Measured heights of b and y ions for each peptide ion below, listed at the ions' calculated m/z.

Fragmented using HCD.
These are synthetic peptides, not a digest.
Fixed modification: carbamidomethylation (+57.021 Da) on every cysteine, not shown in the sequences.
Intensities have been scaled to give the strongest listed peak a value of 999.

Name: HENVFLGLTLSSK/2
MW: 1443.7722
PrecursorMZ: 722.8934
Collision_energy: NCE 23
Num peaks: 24
147.113 98 y1+
234.145 140 y2+
267.109 999 b2+
321.177 222 y3+
381.152 187 b3+
434.261 124 y4+
480.220 505 b4+
535.309 180 y5+
627.289 196 b5+
648.393 31 y6+
654.364 28 y12++
705.414 519 y7+
740.373 303 b6+
797.394 32 b7+
818.498 244 y8+
910.478 125 b8+
965.567 653 y9+
1011.526 85 b9+
1064.635 212 y10+
1124.610 72 b10+
1178.678 840 y11+
1211.642 108 b11+
1298.674 46 b12+
1307.721 313 y12+

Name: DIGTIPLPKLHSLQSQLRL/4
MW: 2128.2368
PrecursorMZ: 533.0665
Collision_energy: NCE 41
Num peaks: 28
132.102 8 y1+
229.118 126 b2+
286.140 10 b3+
288.203 27 y2+
387.187 9 b4+
401.287 38 y3+
468.282 9 b9++
473.953 31 y12+++
511.647 5 y13+++
529.346 29 y4+
541.309 125 y9++
543.998 43 y14+++
597.851 77 y10++
616.378 152 y5+
636.869 6 b12++
661.899 65 y11++
693.411 9 b13++
710.425 999 y12++
744.436 155 y6+
766.967 100 y13++
815.494 252 y14++
857.520 96 y7+
872.036 9 y15++
944.552 240 y8+
1081.611 245 y9+
1194.695 107 y10+
1322.790 22 y11+
1419.843 37 y12+

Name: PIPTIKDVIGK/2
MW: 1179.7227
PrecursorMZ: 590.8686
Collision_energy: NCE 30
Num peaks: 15
147.113 35 y1+
204.134 48 y2+
211.144 158 b2+
317.218 8 y3+
416.287 23 y4+
437.274 13 y8++
485.800 999 y9++
531.314 25 y5+
542.342 42 y10++
659.409 37 y6+
772.493 39 y7+
864.519 3 b8+
873.540 29 y8+
970.593 488 y9+
977.603 5 b9+

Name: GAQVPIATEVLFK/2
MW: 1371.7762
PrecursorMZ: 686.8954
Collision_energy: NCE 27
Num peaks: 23
129.066 74 b2+
147.113 7 y1+
257.124 585 b3+
294.181 12 y2+
356.193 210 b4+
407.265 12 y3+
453.246 8 b5+
506.334 15 y4+
509.303 126 y9++
558.837 23 y10++
566.330 4 b6+
622.866 2 y11++
635.376 7 y5+
637.367 5 b7+
736.424 24 y6+
807.461 41 y7+
867.457 1 b9+
920.545 23 y8+
966.525 2 b10+
1017.598 999 y9+
1079.609 2 b11+
1116.666 64 y10+
1244.725 1 y11+

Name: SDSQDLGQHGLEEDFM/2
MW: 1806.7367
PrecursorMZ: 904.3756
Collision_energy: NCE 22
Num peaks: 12
150.058 151 y1+
297.127 458 y2+
533.184 152 b5+
541.196 129 y4+
646.268 191 b6+
756.316 999 b14++
829.850 555 b15++
1138.512 179 b11+
1162.483 354 y10+
1267.555 147 b12+
1390.594 174 y12+
1511.625 261 b14+

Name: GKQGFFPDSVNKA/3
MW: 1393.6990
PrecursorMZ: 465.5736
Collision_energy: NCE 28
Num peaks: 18
186.124 105 b2+
218.150 55 y2+
259.650 24 y5++
314.182 27 b3+
332.193 133 y3+
365.690 999 y7++
371.204 29 b4+
381.700 21 b7++
431.261 50 y4+
439.224 84 y8++
518.293 330 y5+
633.320 268 y6+
653.333 5 b12++
665.341 262 b6+
730.373 491 y7+
877.420 26 b8+
877.441 26 y8+
964.452 10 b9+